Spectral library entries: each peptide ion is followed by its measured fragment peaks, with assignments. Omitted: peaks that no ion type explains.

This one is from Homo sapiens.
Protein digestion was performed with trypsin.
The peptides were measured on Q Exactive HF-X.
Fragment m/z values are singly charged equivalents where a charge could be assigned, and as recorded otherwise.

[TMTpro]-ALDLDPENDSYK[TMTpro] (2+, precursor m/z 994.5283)
305.214 ... 0.309 (whole tag)
348.256 ... 0.117 (a1)
376.252 ... 0.389 (b1)
451.320 ... 0.513 (y1)
456.173 ... 0.058 (internal-DPEN)
489.336 ... 0.147 (b2)
604.364 ... 0.524 (b3)
614.384 ... 0.146 (y2)
701.416 ... 0.331 (y3)
717.447 ... 0.127 (b4)
816.443 ... 0.090 (y4)
832.475 ... 1.000 (b5)
930.494 ... 0.147 (y5)
1156.582 ... 0.902 (y7)
1271.606 ... 0.078 (y8)
1287.640 ... 0.106 (b9)
1384.693 ... 0.061 (y9)
1988.042 ... 0.291 (parent)
Chance of being right: 99%

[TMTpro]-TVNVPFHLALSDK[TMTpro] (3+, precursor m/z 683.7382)
110.072 ... 1.000 (imm. H)
120.081 ... 0.117 (imm. F)
305.214 ... 0.120 (whole tag)
382.188 ... 0.059 (internal-PFH)
406.262 ... 0.077 (b1)
451.320 ... 0.278 (y1)
505.331 ... 0.064 (b2)
566.348 ... 0.078 (y2)
619.375 ... 0.396 (b3)
653.380 ... 0.187 (y3)
690.449 ... 0.101 (a4)
718.443 ... 0.588 (b4)
766.464 ... 0.141 (y4)
815.496 ... 0.078 (b5)
837.502 ... 0.222 (y5)
934.569 ... 0.068 (a6)
950.586 ... 0.099 (y6)
962.565 ... 0.364 (b6)
1071.628 ... 0.147 (a7)
1099.624 ... 0.232 (b7)
1283.746 ... 0.056 (b9)
Chance of being right: 99%